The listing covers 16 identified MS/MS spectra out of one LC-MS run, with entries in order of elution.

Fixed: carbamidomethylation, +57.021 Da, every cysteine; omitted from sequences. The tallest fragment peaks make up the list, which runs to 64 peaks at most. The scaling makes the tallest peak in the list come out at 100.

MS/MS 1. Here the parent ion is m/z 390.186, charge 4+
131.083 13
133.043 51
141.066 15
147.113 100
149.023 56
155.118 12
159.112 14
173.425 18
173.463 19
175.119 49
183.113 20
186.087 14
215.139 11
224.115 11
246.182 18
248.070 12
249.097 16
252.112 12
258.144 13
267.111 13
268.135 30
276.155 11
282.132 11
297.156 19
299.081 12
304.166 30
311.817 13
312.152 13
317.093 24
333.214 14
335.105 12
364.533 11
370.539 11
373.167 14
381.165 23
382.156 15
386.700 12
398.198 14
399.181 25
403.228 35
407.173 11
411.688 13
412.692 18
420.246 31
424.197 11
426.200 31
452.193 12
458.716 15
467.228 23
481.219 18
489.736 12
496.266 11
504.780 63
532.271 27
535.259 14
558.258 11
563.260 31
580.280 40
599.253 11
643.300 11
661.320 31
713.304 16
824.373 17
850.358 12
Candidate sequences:
* KANEHFNHCSSVK [99%]
Modified residues: only the fixed ones
Theoretical neutral mass: 1556.7154 Da
Cleavages seen: 7 of 12
Source protein: Glucose-1-phosphate adenylyltransferase, GlgD subunit (glgD, D5RDM0)
Explained peaks:
147.113 y1
133.043 immonium C(cam)
580.280 b5
420.246 y4
563.260 b5-17
426.200 b4-17
399.181 int(HFN)
317.093 int(CSS-18)
183.113 b2-17
297.156 b3-17
412.692 b7-17^2+
246.182 y2
481.219 b8-17^2+
824.373 b7-17
333.214 y3
489.736 b8^2+
335.105 int(CSS)
452.193 int(ANEH)
282.132 b5-17^2+
558.258 y9^2+

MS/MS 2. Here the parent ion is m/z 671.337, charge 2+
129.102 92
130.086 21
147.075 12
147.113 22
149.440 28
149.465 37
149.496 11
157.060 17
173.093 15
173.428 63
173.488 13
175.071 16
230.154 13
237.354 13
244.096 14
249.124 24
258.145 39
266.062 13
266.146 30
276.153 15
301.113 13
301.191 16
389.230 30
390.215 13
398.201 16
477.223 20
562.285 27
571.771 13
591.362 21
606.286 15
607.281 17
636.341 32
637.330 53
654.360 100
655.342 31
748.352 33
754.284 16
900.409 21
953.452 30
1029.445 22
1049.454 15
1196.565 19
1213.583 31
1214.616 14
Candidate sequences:
* KALESHDGDIEK [99%]
Modified residues: none
Theoretical neutral mass: 1340.6572 Da
Cleavages seen: 7 of 11
Source protein: Elongation factor Ts (tsf, Q8R600)
Explained peaks:
129.102 y1-18
258.145 y2-18
1213.583 y11
1029.445 y9
147.113 y1
900.409 y8
130.086 y1-17
477.223 b9^2+
1196.565 y11-17
607.281 y11^2+
276.153 y2
571.771 y10^2+

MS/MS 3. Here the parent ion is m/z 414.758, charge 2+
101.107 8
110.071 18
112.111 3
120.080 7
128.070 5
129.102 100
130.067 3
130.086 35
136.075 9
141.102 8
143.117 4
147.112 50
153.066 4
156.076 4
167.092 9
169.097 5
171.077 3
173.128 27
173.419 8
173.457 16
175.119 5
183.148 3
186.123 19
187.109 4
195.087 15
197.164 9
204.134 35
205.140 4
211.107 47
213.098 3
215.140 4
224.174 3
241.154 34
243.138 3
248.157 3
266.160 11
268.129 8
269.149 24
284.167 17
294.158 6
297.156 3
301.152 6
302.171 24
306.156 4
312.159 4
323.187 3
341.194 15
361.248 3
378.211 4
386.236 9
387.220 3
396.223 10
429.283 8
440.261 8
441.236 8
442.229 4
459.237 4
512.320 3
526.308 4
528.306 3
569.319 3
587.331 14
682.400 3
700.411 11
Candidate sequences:
* KLFVGHK [99%]
Modified residues: none
Theoretical neutral mass: 827.5018 Da
Cleavages seen: 6 of 6
Source protein: Uncharacterized protein (HMPREF0397_0003, D5R9W8)
Explained peaks:
129.102 y1-18
147.112 y1
130.086 y1-17
110.071 immonium H
284.167 y2
341.194 y3
587.331 y5
266.160 y2-18
700.411 y6
440.261 y4
101.107 a1
120.080 immonium F
224.174 b2-18
682.400 b6

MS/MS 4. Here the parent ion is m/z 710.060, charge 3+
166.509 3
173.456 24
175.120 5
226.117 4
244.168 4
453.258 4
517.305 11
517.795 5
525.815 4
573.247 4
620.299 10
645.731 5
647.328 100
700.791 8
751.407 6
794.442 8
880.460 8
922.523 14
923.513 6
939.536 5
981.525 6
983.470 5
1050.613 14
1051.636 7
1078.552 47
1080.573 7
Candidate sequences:
* QIRPNANKKPTEYATQLR [90%]
Modified residues: none
Theoretical neutral mass: 2127.1549 Da
Cleavages seen: 7 of 17
Source protein: Small ribosomal subunit protein uS4 (rpsD, Q8RE43)
Explained peaks:
1078.552 y9
922.523 b8
1050.613 b9
517.305 y4
794.442 b7
880.460 y7
751.407 y6
175.120 y1
525.815 b9^2+
453.258 b8-17^2+

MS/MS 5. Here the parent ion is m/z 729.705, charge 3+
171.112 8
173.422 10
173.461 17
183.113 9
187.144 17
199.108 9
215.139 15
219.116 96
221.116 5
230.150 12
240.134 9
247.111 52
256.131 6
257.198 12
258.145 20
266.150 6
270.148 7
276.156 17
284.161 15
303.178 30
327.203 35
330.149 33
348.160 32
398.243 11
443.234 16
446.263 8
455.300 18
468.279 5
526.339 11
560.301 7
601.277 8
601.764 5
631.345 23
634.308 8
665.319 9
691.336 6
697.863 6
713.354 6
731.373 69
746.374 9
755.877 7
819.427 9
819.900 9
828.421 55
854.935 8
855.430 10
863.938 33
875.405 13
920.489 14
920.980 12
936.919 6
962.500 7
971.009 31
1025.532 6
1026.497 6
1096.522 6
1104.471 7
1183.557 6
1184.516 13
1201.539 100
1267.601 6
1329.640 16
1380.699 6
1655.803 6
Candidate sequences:
* M[Oxidation]VTIAPTKKPNDEDANGIEK [99%]
Modified residues: oxidation on M1
Theoretical neutral mass: 2186.0889 Da
Cleavages seen: 13 of 19
Source protein: YARHG domain-containing protein (HMPREF0397_1238, D5RDF3)
Explained peaks:
1201.539 y11
219.116 a2
828.421 y15^2+
247.111 b2
327.203 int(PTK)
330.149 b3-18
863.938 y16^2+
348.160 b3
971.009 y18^2+
631.345 y6
258.145 y2-18
455.300 int(PTKK)
187.144 int(TI-28)
276.156 y2
443.234 b4-18
1329.640 y12
215.139 int(TI)
284.161 b3-64
920.489 y17^2+
1184.516 y11-17
875.405 y8
257.198 int(KK)
230.150 int(TK)
398.243 int(APTK)
855.430 y16-17^2+
199.108 int(PT)
665.319 y12^2+
183.113 b2-64
746.374 y7
819.900 y15-17^2+
446.263 y4
171.112 int(GI)
601.277 y11^2+
854.935 y16-18^2+
962.500 y18-17^2+
270.148 int(APT)
560.301 y5
1104.471 y10
1655.803 y15

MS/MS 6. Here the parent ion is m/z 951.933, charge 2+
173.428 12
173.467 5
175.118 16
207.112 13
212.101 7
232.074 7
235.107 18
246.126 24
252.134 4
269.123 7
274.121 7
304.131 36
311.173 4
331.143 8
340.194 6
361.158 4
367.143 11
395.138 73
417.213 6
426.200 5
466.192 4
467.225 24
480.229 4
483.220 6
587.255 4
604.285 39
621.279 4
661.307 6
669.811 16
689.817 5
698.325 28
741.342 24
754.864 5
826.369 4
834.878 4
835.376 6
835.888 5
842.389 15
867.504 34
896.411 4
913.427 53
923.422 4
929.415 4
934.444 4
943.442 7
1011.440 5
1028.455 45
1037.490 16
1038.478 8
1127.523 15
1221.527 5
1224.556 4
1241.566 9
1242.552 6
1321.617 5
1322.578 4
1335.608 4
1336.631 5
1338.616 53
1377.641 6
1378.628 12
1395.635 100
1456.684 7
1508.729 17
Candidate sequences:
* YACIGPNVDATHHYER [99%]
Modified residues: only the fixed ones
Theoretical neutral mass: 1901.8479 Da
Cleavages seen: 13 of 15
Source protein: M42 glutamyl aminopeptidase (yhfE, D5RA41)
Explained peaks:
1395.635 y12
395.138 b3
913.427 y7
1338.616 y11
1028.455 y8
604.285 y4
698.325 y12^2+
246.126 int(CI-28)
467.225 y3
741.342 y5
235.107 b2
1508.729 y13
175.118 y1
669.811 y11^2+
842.389 y6
1127.523 y9
207.112 a2
1378.628 y12-17
367.143 a3
1241.566 y10
331.143 int(CIG)
232.074 int(AC)
212.101 int(PN)
269.123 int(GPN)
274.121 int(CI)
835.376 y14^2+ M+1
1377.641 y12-18
661.307 y11-17^2+
689.817 y12-17^2+
426.200 int(PNVD)
1011.440 y8-17
754.864 y13^2+
826.369 y14-17^2+
587.255 y4-17
621.279 y10^2+
834.878 y14^2+
311.173 int(PNV)
896.411 y7-17

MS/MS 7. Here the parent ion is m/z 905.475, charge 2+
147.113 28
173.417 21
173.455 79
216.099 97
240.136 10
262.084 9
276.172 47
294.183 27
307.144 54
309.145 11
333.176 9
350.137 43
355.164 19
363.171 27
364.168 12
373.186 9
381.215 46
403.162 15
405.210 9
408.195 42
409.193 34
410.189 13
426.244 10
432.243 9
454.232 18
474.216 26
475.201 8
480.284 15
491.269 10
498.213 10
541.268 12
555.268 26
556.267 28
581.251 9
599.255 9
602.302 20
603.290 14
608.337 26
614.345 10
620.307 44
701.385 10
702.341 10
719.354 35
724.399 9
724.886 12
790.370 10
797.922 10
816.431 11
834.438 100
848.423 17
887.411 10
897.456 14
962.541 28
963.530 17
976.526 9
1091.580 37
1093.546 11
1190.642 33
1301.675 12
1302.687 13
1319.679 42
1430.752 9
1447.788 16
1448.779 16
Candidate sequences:
* TNFKEVEKPEGAVSFK [99%]
Modified residues: none
Theoretical neutral mass: 1808.9309 Da
Cleavages seen: 12 of 15
Source protein: CinA-like protein (FN1929, Q8RHR9)
Explained peaks:
834.438 y8
216.099 b2
276.172 y2-18
381.215 y3
620.307 b5
1319.679 y12
1091.580 y10
1190.642 y11
962.541 y9
147.113 y1
363.171 b3
294.183 y2
608.337 y6
602.302 b5-18
355.164 int(PEGA)
454.232 int(PEGAV)
848.423 b7
1448.779 y13 M+1
1447.788 y13
480.284 y4
603.290 b5-17
1302.687 y12-17
1301.675 y12-18
541.268 int(PEGAVS)
816.431 y8-18
702.341 b6-17
797.922 y14^2+
491.269 b4
1430.752 y13-17
976.526 b8
724.399 y13^2+

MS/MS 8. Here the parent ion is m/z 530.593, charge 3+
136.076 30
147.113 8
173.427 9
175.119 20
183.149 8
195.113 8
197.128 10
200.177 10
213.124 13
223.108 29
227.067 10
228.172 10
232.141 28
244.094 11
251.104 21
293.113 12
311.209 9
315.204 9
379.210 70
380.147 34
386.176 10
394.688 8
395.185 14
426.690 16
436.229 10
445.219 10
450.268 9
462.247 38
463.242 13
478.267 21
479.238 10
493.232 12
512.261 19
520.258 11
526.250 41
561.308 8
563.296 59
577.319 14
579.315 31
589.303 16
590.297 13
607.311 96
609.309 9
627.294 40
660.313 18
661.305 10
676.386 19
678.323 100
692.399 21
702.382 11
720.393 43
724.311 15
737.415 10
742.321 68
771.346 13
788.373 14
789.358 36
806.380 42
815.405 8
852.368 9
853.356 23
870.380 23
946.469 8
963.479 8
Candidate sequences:
* KVSYEIQDTM[Oxidation]FGR [99%]
Modified residues: oxidation on M10
Theoretical neutral mass: 1588.7555 Da
Cleavages seen: 11 of 12
Source protein: DNA-directed RNA polymerase subunit alpha (rpoA, Q8RE44)
Explained peaks:
678.323 y6-64
607.311 b5
379.210 y3
742.321 y6
563.296 y5-64
720.393 b6
806.380 y7-64
526.250 y4
627.294 y5
462.247 y4-64
380.147 int(SYE)
579.315 a5
136.076 immonium Y
223.108 int(SY-28)
232.141 y2
870.380 y7
853.356 y7-17
478.267 b4
692.399 a6
251.104 int(SY)
175.119 y1
589.303 b5-18
426.690 y7-18^2+
724.311 y6-18
293.113 int(YE)
493.232 int(SYEI)
244.094 int(QD)
702.382 b6-18
200.177 a2
228.172 b2
852.368 y7-18
315.204 b3
963.479 b8

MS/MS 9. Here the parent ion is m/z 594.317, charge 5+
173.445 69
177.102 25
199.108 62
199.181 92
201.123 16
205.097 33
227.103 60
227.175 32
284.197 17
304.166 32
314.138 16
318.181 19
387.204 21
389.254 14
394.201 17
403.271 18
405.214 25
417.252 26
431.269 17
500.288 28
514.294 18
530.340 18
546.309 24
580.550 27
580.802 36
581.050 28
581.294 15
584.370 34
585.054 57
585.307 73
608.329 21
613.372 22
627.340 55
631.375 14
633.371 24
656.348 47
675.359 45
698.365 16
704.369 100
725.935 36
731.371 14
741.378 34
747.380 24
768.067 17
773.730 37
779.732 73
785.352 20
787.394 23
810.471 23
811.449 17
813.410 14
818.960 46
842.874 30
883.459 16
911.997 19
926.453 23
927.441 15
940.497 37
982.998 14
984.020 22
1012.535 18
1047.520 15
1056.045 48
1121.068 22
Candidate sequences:
* IIGFVTPESGSGGEGEGKGNRKPEPLNIK [99%]
Modified residues: none
Theoretical neutral mass: 2966.5461 Da
Cleavages seen: 16 of 28
Source protein: YARHG domain-containing protein (HMPREF0397_1238, D5RDF3)
Explained peaks:
704.369 y21^3+
199.181 a2
779.732 y23^3+
199.108 int(TP)
227.103 int(PE)
627.340 y18^3+
1056.045 y21^2+
656.348 y19^3+
818.960 y15^2+
675.359 y20^3+
940.497 y18^2+
725.935 y13^2+
584.370 y5
205.097 int(GF)
227.175 b2
304.166 int(GFV)
417.252 int(IGFV)
405.214 int(GFVT)
177.102 int(GF-28)
633.371 y11^2+
747.380 y22^3+
546.309 y15^3+
810.471 y7
613.372 b6-18
984.020 y19^2+
608.329 y17^3+
318.181 int(IGF)
911.997 y17^2+
1012.535 y20^2+
403.271 a4
530.340 b5
431.269 b4
284.197 b3
201.123 int(VT)
1047.520 y21-17^2+
631.375 b6
813.410 y24^3+

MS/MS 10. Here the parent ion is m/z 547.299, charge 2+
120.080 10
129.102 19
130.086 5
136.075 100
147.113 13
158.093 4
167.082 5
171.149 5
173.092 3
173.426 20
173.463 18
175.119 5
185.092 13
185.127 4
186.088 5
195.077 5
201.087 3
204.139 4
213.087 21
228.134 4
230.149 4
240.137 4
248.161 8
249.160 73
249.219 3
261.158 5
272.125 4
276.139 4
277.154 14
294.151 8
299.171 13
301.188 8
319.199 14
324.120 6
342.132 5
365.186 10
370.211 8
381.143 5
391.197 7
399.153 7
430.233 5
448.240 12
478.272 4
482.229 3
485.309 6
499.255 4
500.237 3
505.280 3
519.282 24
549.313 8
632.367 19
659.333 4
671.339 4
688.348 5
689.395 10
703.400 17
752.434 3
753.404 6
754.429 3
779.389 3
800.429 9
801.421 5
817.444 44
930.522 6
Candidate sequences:
* YLNALAEATK [99%]
Modified residues: none
Theoretical neutral mass: 1092.5815 Da
Cleavages seen: 9 of 9
Source protein: Putative TIGR00366 family protein (atoE, D5RCR9)
Explained peaks:
136.075 immonium Y
249.160 a2
817.444 y8
519.282 y5
129.102 y1-18
632.367 y6
703.400 y7
277.154 b2
319.199 y3
147.113 y1
299.171 int(LNA)
448.240 y4
800.429 y8-17
370.211 int(NALA)
301.188 y3-18
248.161 y2
391.197 b3
930.522 y9
186.088 int(NA)
130.086 y1-17
430.233 y4-18
230.149 y2-18
272.125 int(AEA)
158.093 int(NA-28)
185.127 int(AL)
228.134 int(LN)
201.087 int(AE)
173.092 int(AT)

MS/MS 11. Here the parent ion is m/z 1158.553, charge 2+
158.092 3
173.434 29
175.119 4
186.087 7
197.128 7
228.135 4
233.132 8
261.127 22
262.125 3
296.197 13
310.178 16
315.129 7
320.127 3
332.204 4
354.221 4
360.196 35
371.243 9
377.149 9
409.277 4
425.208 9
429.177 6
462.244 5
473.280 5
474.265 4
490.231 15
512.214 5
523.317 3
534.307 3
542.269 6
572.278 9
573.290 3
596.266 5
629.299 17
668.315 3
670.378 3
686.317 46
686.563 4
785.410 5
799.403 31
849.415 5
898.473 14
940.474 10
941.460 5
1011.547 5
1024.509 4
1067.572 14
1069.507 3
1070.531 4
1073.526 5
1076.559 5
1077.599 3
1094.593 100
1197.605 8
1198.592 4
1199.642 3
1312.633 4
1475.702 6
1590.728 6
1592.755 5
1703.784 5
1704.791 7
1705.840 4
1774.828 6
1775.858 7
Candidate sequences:
* NAENLALDYDKEGYWYPVR [90%]
Modified residues: none
Theoretical neutral mass: 2315.0859 Da
Cleavages seen: 14 of 18
Source protein: ABC transporter, solute-binding protein (HMPREF0397_0121, D5RA86)
Explained peaks:
940.474 y7
371.243 y3
1197.605 y9
315.129 b3
186.087 b2
1704.791 y13 M+1
1590.728 y12
1475.702 y11
1774.828 y14
429.177 b4
1703.784 y13
596.266 b6-17
1312.633 y10
175.119 y1
534.307 y4
1069.507 y8
158.092 a2

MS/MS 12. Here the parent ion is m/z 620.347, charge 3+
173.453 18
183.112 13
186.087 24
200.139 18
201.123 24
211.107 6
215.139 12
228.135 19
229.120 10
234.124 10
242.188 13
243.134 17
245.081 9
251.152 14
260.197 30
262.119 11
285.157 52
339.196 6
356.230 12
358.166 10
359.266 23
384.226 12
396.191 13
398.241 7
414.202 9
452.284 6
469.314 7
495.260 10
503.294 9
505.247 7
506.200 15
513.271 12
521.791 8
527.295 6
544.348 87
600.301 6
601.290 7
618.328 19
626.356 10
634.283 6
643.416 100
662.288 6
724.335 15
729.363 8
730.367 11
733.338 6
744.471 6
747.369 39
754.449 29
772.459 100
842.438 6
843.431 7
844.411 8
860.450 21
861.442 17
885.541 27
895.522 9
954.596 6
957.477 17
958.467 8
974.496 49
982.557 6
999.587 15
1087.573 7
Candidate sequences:
* LKNFDELNIEVGQVLK [99%]
Modified residues: none
Theoretical neutral mass: 1858.0200 Da
Cleavages seen: 12 of 15
Source protein: DNA integrity scanning protein DisA (disA, Q8RGW9)
Explained peaks:
643.416 y6
772.459 y7
544.348 y5
285.157 int(VGQ)
974.496 b8
747.369 b6
260.197 y2
754.449 y7-18
885.541 y8
186.087 int(GQ)
201.123 int(EV-28)
359.266 y3
860.450 b7
228.135 int(LN)
618.328 b5
200.139 int(LN-28)
957.477 b8-17
243.134 int(EL)
999.587 y9
242.188 b2
356.230 b3
384.226 int(VGQV)
215.139 int(EL-28)
262.119 int(NF)
234.124 int(NF-28)
229.120 int(EV)
414.202 int(EVGQ)
503.294 b4
729.363 b6-18
843.431 b7-17
469.314 y4-18
398.241 int(GQVL)
1087.573 b9
982.557 y9-17
211.107 int(EV-18)
842.438 b7-18
600.301 b10-17^2+

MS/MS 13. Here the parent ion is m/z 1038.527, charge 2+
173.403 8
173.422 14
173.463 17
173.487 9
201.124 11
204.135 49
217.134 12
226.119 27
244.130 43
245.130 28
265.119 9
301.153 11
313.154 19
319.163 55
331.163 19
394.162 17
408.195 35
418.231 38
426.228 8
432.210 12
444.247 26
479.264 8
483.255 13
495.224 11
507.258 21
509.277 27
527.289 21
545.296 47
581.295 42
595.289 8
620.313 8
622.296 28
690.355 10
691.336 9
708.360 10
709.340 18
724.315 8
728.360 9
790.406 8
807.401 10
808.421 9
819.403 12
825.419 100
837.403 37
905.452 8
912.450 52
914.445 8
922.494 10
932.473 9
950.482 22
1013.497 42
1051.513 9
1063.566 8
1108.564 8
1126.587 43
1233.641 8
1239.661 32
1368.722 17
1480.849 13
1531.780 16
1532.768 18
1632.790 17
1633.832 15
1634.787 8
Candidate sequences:
* ISDKTYEILTSPFYVDGK [99%]
Modified residues: none
Theoretical neutral mass: 2075.0463 Da
Cleavages seen: 14 of 17
Source protein: Threonine/alanine tRNA ligase second additional domain protein (HMPREF0397_2077, D5RFU2)
Explained peaks:
825.419 y7
319.163 y3
912.450 y8
204.135 y2
545.296 b5
244.130 int(DK)
1126.587 y10
1013.497 y9
581.295 y5
418.231 y4
837.403 b7
408.195 int(PFY)
1239.661 y11
245.130 int(PF)
444.247 b4
950.482 b8
507.258 y9^2+
527.289 b5-18
331.163 int(SDK)
313.154 int(SDK-18)
394.162 int(TYE)
1368.722 y12
1531.780 y13
217.134 int(PF-28)
432.210 int(SDKT)
301.153 y3-18
495.224 int(SPFY)
201.124 b2
807.401 y7-18
922.494 a8
708.360 b6
690.355 b6-18
728.360 y6
691.336 b6-17
265.119 int(TY)
932.473 b8-18
1063.566 b9
1108.564 y10-18
1233.641 b11-18

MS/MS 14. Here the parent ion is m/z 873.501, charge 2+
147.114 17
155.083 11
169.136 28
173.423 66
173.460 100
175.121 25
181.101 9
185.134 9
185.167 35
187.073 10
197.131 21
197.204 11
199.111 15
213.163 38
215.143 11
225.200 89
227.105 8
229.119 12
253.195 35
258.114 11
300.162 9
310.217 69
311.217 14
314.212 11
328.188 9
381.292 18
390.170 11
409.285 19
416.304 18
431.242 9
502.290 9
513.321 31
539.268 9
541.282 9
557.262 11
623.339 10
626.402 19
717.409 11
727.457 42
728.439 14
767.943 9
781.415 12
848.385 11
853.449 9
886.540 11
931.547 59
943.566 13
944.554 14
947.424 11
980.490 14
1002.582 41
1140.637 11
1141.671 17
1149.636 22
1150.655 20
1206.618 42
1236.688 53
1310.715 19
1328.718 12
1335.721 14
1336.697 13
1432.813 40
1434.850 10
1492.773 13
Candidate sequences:
* VITPVSFAGFPVDLKR [99%]
Modified residues: none
Theoretical neutral mass: 1744.9876 Da
Cleavages seen: 9 of 15
Source protein: UDP-4-keto-6-deoxy-N-acetylglucosamine 4-aminotransferase (pseC, D5RFF7)
Explained peaks:
931.547 y8
1236.688 y11
727.457 y6
1002.582 y9
1432.813 y13
213.163 b2
185.167 a2
513.321 y4-18
175.121 y1
1149.636 y10
416.304 y3
314.212 b3
328.188 int(VDL)

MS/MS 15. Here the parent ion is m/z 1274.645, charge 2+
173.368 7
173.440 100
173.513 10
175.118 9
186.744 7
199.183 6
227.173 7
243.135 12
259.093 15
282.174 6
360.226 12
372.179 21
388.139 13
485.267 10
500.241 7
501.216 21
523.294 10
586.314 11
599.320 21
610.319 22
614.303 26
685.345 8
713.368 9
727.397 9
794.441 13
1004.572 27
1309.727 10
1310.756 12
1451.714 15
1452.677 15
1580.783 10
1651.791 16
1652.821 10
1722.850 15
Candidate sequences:
* ILEEEIVAAEGCTEPIALSYAAAK [99%]
Modified residues: only the fixed ones
Theoretical neutral mass: 2547.2778 Da
Cleavages seen: 13 of 23
Source protein: UPF0597 protein FN1147 (FN1147, Q8REF9)
Explained peaks:
1004.572 y10
614.303 b5
610.319 y6
501.216 int(LEEE)
372.179 int(LEE)
1651.791 y16
1722.850 y17
1451.714 y14
794.441 y8
360.226 y4
523.294 y5
485.267 b4
1580.783 y15
727.397 b6
227.173 b2
199.183 a2

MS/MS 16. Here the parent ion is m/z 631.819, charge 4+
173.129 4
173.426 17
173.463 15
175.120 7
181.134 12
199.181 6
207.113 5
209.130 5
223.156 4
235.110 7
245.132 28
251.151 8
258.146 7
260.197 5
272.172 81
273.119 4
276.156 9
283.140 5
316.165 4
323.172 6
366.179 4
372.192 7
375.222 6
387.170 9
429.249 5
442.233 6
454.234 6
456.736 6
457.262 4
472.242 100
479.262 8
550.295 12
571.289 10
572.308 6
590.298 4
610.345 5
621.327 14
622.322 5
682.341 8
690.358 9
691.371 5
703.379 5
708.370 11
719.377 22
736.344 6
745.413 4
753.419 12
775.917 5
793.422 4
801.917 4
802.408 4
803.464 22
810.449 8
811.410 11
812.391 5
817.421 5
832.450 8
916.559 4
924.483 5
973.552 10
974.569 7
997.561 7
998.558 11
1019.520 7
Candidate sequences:
* HLDIAASLTM[Oxidation]EGLHGIIDAYDPR [90%]
Modified residues: oxidation on M10
Theoretical neutral mass: 2523.2428 Da
Cleavages seen: 8 of 22
Source protein: Histidine ammonia-lyase 1 (hutH1, Q8RFC2)
Explained peaks:
272.172 y2
550.295 b5
708.370 b7
690.358 b7-18
479.262 b4
251.151 b2
1019.520 y9
175.120 y1
366.179 b3
223.156 a2

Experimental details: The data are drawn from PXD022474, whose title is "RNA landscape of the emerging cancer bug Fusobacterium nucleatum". Sample species: Fusobacterium nucleatum subsp. nucleatum ATCC 23726. The study maps the RNA landscape of Fusobacterium nucleatum and tests the regulatory sRNA FoxI by proteomics. Total protein or outer membrane fractions were analysed from bacteria carrying an empty vector, a FoxI overexpression plasmid, or a plasmid expressing the mutant FoxI-3C, with a gel region of interest analysed. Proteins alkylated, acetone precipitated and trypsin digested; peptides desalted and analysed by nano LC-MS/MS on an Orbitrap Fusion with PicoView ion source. Conditions of this sample: strain: ATCC 23726. Protease for the digest: trypsin. The measurements used Orbitrap Fusion as the mass spectrometer and HCD for fragmentation.